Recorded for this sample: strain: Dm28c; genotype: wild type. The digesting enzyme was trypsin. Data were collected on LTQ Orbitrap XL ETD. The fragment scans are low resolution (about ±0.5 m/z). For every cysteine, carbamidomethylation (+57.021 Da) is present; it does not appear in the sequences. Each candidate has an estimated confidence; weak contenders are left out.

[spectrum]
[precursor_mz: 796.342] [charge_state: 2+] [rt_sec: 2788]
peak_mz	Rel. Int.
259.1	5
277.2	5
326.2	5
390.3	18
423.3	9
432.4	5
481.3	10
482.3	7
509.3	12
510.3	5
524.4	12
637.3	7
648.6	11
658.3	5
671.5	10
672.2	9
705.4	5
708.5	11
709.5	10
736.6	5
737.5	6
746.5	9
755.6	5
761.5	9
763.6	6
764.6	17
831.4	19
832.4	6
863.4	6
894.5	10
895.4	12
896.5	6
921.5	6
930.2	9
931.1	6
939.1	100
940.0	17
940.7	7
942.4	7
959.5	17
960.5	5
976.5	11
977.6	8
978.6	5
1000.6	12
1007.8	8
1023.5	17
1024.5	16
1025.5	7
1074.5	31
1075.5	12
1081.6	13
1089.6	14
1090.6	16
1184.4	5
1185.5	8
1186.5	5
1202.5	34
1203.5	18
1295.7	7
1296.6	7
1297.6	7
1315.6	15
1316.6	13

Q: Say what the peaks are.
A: y3 +FEK at 423.3, y4 +T at 524.4, y5 +F at 671.5, y6 +C at 831.4, y7 +Q at 959.5, y8 +D at 1074.5, y9 +Q at 1202.5, y10 +I at 1315.6, y10++ at 658.3, b2 +M[+15.9949]E at 277.2, b3 +I at 390.3, b6 +QDQ at 761.5, b7 +C at 921.5, y7-NH3 at 942.4, y9-H2O at 1184.4, y9-NH3 at 1185.5, y10-H2O at 1297.6, y6 isotope at 832.4, y7 isotope at 960.5, y8 isotope at 1075.5, y9-NH3 isotope at 1186.5, y9 isotope at 1203.5

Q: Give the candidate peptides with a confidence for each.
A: M[+15.9949]EIQDQCFTFEK (0.99)

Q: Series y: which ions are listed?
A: y3, y4, y5, y6, y7, y8, y9 and y10.